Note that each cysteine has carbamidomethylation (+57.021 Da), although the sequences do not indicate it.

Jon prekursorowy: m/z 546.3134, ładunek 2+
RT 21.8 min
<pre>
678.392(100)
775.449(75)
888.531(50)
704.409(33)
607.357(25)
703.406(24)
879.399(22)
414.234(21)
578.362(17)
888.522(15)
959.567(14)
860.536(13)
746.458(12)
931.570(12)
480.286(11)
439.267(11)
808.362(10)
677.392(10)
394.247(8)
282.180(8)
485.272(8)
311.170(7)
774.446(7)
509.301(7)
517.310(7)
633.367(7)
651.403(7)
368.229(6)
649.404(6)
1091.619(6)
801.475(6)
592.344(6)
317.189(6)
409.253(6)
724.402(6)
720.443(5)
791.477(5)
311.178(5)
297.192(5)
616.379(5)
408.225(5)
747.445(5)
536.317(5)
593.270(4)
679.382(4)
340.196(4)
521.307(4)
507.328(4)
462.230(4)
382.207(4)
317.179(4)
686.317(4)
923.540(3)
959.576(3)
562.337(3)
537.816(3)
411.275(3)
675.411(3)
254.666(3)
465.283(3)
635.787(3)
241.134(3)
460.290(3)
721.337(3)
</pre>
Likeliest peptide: APAKPAAAPLAGG (prob. 99%)
Modified residues: none
Molecular formula: C49H82N14O14
Calculated monoisotopic mass: 1090.6135 Da
Mass error: -1.1 ppm
Matched intensity: 57%
Cleavages seen: 9 of 12
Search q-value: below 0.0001
Residues the ladder does not order: A1-P2, A3-K4
Explained peaks: 317.179: y4, 414.234: y5, 485.272: y6, 724.402: y9, 923.540: y11, 368.229: b4, 465.283: b5, 536.317: b6, 607.357: b7, 678.392: b8, 775.449: b9, 888.531: b10, 959.567: b11, 480.286: b11 2+, 860.536: a10, 931.570: a11, 1091.619: prec, 282.180: internal-APL, 297.192: internal-PAK, 311.170: internal-PAAA, 394.247: internal-PAKP, 408.225: internal-PAAAP, 521.307: internal-PAAAPL
Probable co-eluting peptide: TIASQMESAR [z=2] - 462.230: y4, 593.270: y5, 808.362: y7, 879.399: y8

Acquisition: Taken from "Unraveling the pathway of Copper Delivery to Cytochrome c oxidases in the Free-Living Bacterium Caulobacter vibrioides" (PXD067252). Source organism: Caulobacter vibrioides NA1000. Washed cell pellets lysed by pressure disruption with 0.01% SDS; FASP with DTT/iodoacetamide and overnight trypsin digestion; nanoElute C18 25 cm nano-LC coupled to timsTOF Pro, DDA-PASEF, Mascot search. Recorded for this sample: strain: NA1000; material: whole cells. Proteins were digested with trypsin. Spectra from timsTOF Pro.